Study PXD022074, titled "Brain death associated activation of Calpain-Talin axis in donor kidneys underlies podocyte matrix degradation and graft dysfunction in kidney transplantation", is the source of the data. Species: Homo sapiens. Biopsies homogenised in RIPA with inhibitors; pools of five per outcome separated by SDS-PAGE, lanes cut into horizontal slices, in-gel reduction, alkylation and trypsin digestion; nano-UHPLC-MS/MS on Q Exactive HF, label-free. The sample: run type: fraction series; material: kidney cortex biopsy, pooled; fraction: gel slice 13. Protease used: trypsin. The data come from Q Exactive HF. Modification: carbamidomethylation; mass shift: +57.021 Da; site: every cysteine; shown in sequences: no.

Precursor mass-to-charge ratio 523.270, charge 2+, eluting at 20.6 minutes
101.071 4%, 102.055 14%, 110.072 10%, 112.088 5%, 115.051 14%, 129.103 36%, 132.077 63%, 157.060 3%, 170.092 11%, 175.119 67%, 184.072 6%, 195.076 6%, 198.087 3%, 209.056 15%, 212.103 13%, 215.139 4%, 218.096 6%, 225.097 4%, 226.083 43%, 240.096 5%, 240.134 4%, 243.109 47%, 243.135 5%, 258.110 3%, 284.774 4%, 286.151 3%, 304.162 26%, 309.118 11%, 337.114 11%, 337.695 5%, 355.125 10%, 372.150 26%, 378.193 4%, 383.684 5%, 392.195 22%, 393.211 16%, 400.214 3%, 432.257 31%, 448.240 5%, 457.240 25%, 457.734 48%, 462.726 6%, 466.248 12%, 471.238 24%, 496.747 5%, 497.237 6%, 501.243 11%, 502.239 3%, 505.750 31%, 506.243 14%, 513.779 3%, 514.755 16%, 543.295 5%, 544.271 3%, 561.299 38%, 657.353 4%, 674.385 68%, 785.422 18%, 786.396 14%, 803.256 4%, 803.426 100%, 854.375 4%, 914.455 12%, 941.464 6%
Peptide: NQELEKER
Reliability: 0.99
Modified residues: none
Monoisotopic mass: 1044.5200 Da
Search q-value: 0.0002
Species: Homo sapiens
Neutral mass: 1044.525 Da
Order not shown by the fragments: none
Peak assignments: 101.07 (immonium Q), 102.06 (immonium E), 112.09 (immonium R-NH3), 175.12 (y1+), 215.14 (int(EL-CO)), 225.10 (b2-H2O+), 226.08 (b2-NH3+), 240.10 (int(QE-H2O)), 243.11 (b2+), 243.14 (int(EL)), 258.11 (int(QE)), 286.15 (y2-H2O+), 304.16 (y2+), 337.70 (y5++), 355.13 (b3-NH3+), 372.15 (b3+), 393.21 (y6-H2O++), 432.26 (y3+), 457.24 (y7-H2O++), 457.73 (y7-NH3++), 466.25 (y7++), 514.76 (parent-NH3++), 544.27 (y4-NH3+), 561.30 (y4+), 657.35 (y5-NH3+), 674.39 (y5+), 785.42 (y6-H2O+), 786.40 (y6-NH3+), 803.43 (y6+), 914.46 (y7-NH3+)